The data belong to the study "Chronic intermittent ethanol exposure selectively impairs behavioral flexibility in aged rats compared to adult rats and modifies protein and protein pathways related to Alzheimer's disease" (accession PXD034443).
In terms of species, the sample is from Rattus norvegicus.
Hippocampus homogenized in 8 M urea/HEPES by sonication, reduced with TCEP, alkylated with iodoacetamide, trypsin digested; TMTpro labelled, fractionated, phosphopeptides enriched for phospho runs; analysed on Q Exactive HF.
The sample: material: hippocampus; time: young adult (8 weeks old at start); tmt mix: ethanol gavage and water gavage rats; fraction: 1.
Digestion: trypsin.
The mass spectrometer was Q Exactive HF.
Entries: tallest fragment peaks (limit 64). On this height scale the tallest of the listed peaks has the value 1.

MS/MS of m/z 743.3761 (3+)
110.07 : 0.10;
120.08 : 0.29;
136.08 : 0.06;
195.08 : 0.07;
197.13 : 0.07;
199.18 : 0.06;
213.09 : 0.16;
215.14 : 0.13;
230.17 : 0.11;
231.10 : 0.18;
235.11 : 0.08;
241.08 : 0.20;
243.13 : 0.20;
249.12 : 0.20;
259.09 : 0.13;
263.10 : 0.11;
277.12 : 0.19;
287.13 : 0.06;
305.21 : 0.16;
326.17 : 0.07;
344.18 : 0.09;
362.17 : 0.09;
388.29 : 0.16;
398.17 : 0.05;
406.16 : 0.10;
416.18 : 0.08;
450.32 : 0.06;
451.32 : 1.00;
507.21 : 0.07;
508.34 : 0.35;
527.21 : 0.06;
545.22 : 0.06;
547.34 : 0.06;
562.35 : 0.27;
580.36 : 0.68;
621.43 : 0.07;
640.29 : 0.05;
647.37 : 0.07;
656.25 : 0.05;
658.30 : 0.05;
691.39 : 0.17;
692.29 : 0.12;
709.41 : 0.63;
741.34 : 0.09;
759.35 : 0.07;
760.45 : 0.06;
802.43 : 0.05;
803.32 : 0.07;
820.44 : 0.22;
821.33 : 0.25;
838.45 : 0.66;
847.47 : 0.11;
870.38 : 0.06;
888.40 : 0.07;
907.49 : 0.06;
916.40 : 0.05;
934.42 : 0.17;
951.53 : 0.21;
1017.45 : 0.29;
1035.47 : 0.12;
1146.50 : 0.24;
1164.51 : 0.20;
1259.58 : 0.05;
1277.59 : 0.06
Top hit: FEETGQELTELLEEEK[TMTpro] [99%]
Chemical formula: C91[13C]7H155N19[15N]2O37
Calculated monoisotopic mass: 2227.1068 Da
Precursor error: -0.2 ppm
Explained intensity: 77%
Bonds covered: 13 of 15
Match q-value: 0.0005
Protein: ADP-ribosylation factor-like protein 3 (Arl3, P37996)
Precursor neutral mass: 2227.106 Da
Order not fixed by the main ion series: F1-E2, G5-Q6
Annotated peaks: 451.32 is y1, 580.36 is y2, 838.45 is y4, 709.41 is y3, 120.08 is immonium F, 1017.45 is b9-H2O, 562.35 is y2-H2O, 821.33 is b7, 1146.50 is b10-H2O, 820.44 is y4-H2O, 951.53 is y5, 243.13 is internal EL, 249.12 is a2, 1164.51 is b10, 241.08 is internal EE-H2O, 277.12 is b2, 231.10 is internal ET, 691.39 is y3-H2O, 934.42 is b8, 213.09 is internal ET-H2O, 305.21 is whole tag, 215.14 is internal LT, 259.09 is internal EE, 1035.47 is b9, 692.29 is b6, 406.16 is b3, 344.18 is internal ELT, 416.18 is internal ETGQ, 197.13 is internal LT-H2O, 326.17 is internal ELT-H2O, 507.21 is b4, 803.32 is b7-H2O, 1277.59 is b11, 287.13 is internal TGQ, 1259.58 is b11-H2O, 916.40 is b8-H2O